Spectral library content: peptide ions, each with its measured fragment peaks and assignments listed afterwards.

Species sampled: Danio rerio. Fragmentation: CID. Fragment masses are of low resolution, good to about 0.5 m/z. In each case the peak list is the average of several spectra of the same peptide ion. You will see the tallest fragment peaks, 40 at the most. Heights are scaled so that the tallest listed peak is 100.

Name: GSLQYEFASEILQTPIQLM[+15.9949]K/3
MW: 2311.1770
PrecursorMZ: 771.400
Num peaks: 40
373.0 8
423.6 7
535.4 7 y4
544.0 7
669.6 8
678.4 8 b6
679.0 7
700.4 7
717.8 11
735.4 7
744.2 8
745.4 20 y6
746.4 9 y6 iso1
750.8 7
753.8 10
754.8 7
759.8 19
760.2 11
760.8 8
762.2 7
765.6 100 parent-H2O+++
784.2 12 b14++
785.0 9
809.6 8
817.6 7
846.4 12 y7
847.2 8
874.0 7
954.4 7
955.4 9
956.0 7
964.2 8 y16++
974.6 8 y8
983.4 7 b9
1010.6 8
1019.6 7
1083.6 9
1084.0 10 b19++
1084.6 7
1225.4 7
Match probability: 99%

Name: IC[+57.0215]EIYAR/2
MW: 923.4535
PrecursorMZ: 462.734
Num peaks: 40
183.0 4
240.0 4
246.0 6
257.0 20
274.0 22 b2
375.2 4 a3
378.6 5
397.2 6
403.2 18 b3
406.2 23 y6++
406.8 5
407.2 5
409.2 23 y3
410.2 6 y3 iso1
411.2 4
431.8 4
438.6 5
440.6 4
445.2 6
447.2 5
453.2 5
453.8 5 parent-H2O++
455.2 8
455.8 5
456.2 7
457.2 5
516.4 5 b4
521.6 4
522.4 23 y4
523.4 7 y4 iso1
555.4 6
583.2 4
645.4 8
646.4 5
651.4 100 y5
652.4 39 y5 iso1
653.4 8
654.4 4
811.4 7 y6
812.4 5
Match probability: 99%

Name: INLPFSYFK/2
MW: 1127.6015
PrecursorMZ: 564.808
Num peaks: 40
211.0 7 b2-NH3
227.8 25
228.8 7
313.2 7 a3
323.2 10 b3-H2O
341.2 21 b3
394.8 10 y6++
410.2 7 a4
451.4 8 y7++
474.6 8
513.0 9
521.2 7
524.6 7
527.8 7
533.8 11
539.2 10
541.0 7
544.4 12 y4
546.2 12
547.4 11
548.0 15
549.0 10
553.8 8
555.0 10
556.0 14 parent-H2O++
557.0 14
557.4 12 a5
558.0 8
558.8 8
559.2 7
585.2 7 b5
691.4 11 y5
788.4 100 y6
789.4 52 y6 iso1
790.4 13
901.4 41 y7
902.4 31
965.4 7 b8-NH3
982.6 8 b8
1015.6 9 y8
Match probability: 99%